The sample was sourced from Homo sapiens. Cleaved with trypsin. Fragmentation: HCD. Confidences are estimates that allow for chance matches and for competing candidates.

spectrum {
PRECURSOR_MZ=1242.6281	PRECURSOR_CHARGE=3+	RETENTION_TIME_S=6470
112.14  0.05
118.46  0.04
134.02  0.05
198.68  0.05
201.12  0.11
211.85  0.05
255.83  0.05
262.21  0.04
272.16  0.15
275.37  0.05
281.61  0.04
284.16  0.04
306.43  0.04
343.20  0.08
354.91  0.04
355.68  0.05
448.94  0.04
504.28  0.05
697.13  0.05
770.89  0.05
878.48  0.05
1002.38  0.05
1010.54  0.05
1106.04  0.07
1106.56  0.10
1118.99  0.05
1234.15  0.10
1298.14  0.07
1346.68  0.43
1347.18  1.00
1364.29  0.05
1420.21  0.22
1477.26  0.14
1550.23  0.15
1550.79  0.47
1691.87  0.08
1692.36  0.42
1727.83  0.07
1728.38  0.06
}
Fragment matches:
ion	m/z
y24++	1347.18
y26++ +IF	1477.26
y27++ +F	1550.79
y30++ +PSV	1692.36
b2 +TV	201.12
b3 +A	272.16
b4 +A	343.20
PSV internal	284.16
Peptide matches:
* TVAAPSVFIFPPSDEQLKSGTASVVC[+57.0215]LLNN[+0.9840]FYPR (long shot)
* TVAAPSVFIFPPSDEQLKSGTASVVC[+57.0215]LLN[+0.9840]NFYPR (long shot)
* TVAAPSVFIFPPSDEQ[+0.9840]LKSGTASVVC[+57.0215]LLNNFYPR (long shot)
Too few site-determining ions to place the modification firmly.
Observed mass: 3724.862 Da